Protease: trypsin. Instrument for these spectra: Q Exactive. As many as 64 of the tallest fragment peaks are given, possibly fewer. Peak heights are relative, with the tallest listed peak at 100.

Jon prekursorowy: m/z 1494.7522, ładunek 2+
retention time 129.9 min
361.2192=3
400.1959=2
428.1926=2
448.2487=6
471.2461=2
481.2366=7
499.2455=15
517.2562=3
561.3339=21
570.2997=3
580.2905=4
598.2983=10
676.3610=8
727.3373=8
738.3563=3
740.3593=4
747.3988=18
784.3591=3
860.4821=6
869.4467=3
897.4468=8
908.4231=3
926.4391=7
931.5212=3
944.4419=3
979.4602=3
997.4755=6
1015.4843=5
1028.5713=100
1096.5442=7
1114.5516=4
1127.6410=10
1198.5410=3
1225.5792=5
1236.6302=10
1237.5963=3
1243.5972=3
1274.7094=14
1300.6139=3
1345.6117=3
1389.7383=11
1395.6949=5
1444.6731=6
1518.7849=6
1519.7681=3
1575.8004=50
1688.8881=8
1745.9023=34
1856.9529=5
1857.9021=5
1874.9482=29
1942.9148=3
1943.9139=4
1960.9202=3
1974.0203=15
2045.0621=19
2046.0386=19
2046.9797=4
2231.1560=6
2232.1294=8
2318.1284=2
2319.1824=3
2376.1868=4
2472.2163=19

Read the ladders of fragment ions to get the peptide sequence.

Neutral precursor mass: 2987.490 Da, from m/z 1494.7522 at charge 2+.

Here is the y series, read from the C-terminus and starting from water plus a proton (19.018):
y(n) 361.2192: +342.2014 = a gap (residues unknown)
y(n) 448.2487: +87.0295 = S
y(n) 561.3339: +113.0852 = L/I
y(n) 676.3610: +115.0271 = D
y(n) 747.3988: +71.0378 = A
y(n) 860.4821: +113.0833 = L/I
y(n) 931.5212: +71.0391 = A
y(n) 1028.5713: +97.0501 = P
y(n) 1127.6410: +99.0697 = V
y(n) 1274.7094: +147.0684 = F
y(n) 1389.7383: +115.0289 = D
y(n) 1518.7849: +129.0466 = E
y(n) 1575.8004: +57.0155 = G
y(n) 1688.8881: +113.0877 = L/I
y(n) 1745.9023: +57.0142 = G
y(n) 1874.9482: +129.0459 = E
y(n) 1974.0203: +99.0721 = V
y(n) 2045.0621: +71.0418 = A
y(n) 2231.1560: +186.0939 = W
Spacing between the final y ion and MH+: 757.34 = a gap (residues unknown)

b fragments, read from the N-terminus, starting with one proton (1.007):
b(n) 517.2562: +516.2489 = a gap (residues unknown)
b(n) 944.4419: +427.1857 = a gap (residues unknown)
b(n) 1015.4843: +71.0424 = A
b(n) 1114.5516: +99.0673 = V
b(n) 1243.5972: +129.0456 = E
b(n) 1300.6139: +57.0167 = G
b(n) 1960.9202: +660.3063 = a gap (residues unknown)

From b 517.2562, y 2231.1560 and the neutral mass: 241.09 = a gap (residues unknown)

That gives <gap 516.2489><gap 241.09>WAVEGLGEDFVPALADLS<gap 342.2014>; these steps do not settle the rest. Read L as L or I.

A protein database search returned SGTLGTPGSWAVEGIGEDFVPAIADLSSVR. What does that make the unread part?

Gap 516.2489 -> SGTLGT (516.254)
Gap 241.09 -> PGS (241.106)
Gap 342.2014 -> SVR (342.202)
Its calculated mass is 2987.488 Da, and the precursor gives 2987.490.

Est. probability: 99%
Fragment assignments: y3 (361.22); PGSW internal (428.19); y4 (448.25); b6-18 (499.25); b6 (517.26); y5 (561.33); PGSWAV internal (598.30); y6 (676.36); b9-18 (740.36); y7 (747.40); y8 (860.48); b10-18 (926.44); y9 (931.52); b10 (944.44); b11-18 (997.48); b11 (1015.48); y10 (1028.57); b12-18 (1096.54); b12 (1114.55); y11 (1127.64); b13-18 (1225.58); y24^2+ (1236.63); b13 (1243.60); y12 (1274.71); b14 (1300.61); y13 (1389.74); b15-18 (1395.69); y14 (1518.78); y15 (1575.80); y16 (1688.89); y17 (1745.90); y18-18 (1856.95); y18-17 (1857.90); y18 (1874.95); b20-18 (1942.91); b20-18 isotope (1943.91); b20 (1960.92); y19 (1974.02); y20 (2045.06); y21 (2231.16); y24 (2472.22)